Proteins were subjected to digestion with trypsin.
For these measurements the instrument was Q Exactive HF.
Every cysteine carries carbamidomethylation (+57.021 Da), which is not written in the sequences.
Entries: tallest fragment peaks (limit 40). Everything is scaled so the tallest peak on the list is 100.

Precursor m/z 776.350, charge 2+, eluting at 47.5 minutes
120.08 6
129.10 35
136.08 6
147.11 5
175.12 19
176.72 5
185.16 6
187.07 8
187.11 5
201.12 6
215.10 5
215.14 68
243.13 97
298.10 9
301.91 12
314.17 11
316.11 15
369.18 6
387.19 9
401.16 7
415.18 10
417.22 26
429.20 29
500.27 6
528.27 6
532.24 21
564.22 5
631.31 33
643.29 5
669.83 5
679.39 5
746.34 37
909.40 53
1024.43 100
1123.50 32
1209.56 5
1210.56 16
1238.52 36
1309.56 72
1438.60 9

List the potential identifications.
IEADVDYN(deam)VDNQR
Match probability: 0.99

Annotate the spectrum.
y1 at 175.12, y3 at 417.22, y4 at 532.24, y5 at 631.31, y6 at 746.34, y7 at 909.40, y8 at 1024.43, y9 at 1123.50, y10 at 1238.52, y11 at 1309.56, y12 at 1438.60, b2 at 243.13, b3 at 314.17, b4 at 429.20, b5 at 528.27, b6 at 643.29, a2 at 215.14, a5 at 500.27, internal AD at 187.07, internal DV-CO at 187.11, internal DV at 215.10, internal EAD-H2O at 298.10, internal EAD at 316.11, internal ADVD at 401.16, internal EADV at 415.18, imm(Y) at 136.08

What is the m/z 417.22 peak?
The peak at m/z 417.22 is the ion y3, which here means the last 3 residues (NQR), charge 1+.

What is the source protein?
Vitellogenin (AWC38_SpisGene2954, A0A2B4SSW5), residues 1109 to 1121.